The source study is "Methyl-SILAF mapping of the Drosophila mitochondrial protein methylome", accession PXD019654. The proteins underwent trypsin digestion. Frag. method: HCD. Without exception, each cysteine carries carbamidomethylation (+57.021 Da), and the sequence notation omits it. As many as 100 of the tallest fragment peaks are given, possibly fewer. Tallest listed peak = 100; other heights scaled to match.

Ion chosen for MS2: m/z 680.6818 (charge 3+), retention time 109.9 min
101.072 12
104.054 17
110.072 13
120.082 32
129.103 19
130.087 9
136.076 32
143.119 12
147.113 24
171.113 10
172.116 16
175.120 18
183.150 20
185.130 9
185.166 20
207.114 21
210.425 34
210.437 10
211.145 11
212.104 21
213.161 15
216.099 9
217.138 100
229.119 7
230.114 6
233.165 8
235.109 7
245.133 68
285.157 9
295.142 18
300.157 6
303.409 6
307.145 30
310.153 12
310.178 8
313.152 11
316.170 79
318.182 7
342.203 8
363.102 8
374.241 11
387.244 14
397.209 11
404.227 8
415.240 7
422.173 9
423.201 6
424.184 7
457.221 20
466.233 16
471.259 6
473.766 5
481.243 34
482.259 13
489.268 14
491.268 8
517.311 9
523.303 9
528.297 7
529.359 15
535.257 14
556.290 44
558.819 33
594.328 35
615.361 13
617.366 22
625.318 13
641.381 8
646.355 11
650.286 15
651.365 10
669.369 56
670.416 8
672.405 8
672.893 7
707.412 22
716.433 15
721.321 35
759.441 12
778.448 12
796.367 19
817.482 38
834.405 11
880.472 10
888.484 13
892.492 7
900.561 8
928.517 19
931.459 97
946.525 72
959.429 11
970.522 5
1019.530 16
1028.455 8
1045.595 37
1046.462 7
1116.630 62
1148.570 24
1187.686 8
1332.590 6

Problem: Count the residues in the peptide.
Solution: 18 residues in total.

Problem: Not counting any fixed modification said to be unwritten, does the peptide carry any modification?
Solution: Modifications to report: none.

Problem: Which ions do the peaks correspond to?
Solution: y1 147.113; y2 307.145; y3 422.173; y4 535.257; y5 650.286; y6 721.321; y7 834.405; y8 931.459; y8^2 466.233; b3 310.153; b4 457.221; b5 556.290; b6 669.369; b8 880.472; b9^2 491.268; y1-18 129.103; y1-17 130.087; b6-18 651.365; b9-18^2 482.259; a5 528.297; a6 641.381; PNT-18 internal 295.142; IAD internal 300.157; PNT internal 313.152; PIAD internal 397.209; PIADLD internal 625.318; immonium Q 101.072; immonium H 110.072; immonium F 120.082

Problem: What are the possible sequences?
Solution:
1. TAHFVLPNTQPIADLDCK, confident